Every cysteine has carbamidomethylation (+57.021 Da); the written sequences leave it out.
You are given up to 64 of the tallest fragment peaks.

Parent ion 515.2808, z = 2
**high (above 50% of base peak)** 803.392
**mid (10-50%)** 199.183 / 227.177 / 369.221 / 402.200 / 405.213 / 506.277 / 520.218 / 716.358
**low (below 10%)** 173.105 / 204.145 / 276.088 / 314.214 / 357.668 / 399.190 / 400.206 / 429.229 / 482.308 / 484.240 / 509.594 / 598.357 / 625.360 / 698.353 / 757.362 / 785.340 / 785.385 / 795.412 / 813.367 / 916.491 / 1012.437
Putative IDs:
1. ILSPVDSGNK (confidence 0.90)
Chemical formula: C44H76N12O16
Theoretical neutral mass: 1028.5502 Da
Mass error: -3.1 ppm
Share of listed intensity explained: 71%
Bonds covered: 4 of 9
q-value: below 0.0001
From protein: Spectrin beta chain, erythrocytic (Sptb, P15508)
Location: 1216-1225
Protein's organism: Mus musculus
Neutral mass: 1028.547 Da
Residues whose order the peaks leave open: P4-D6, S7-K10
Fragment ions:
199.183	a2
227.177	b2
314.214	b3
399.190	internal-SPVD
402.200	y8++
405.213	y4
506.277	p-H2O++
625.360	b6
698.353	y7-H2O
716.358	y7
785.385	y8-H2O
803.392	y8
916.491	y9

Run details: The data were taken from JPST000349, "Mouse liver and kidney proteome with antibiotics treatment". This sample is of Mus musculus origin. The sample: material: liver. Digestion protease: trypsin. Run on TripleTOF 5600.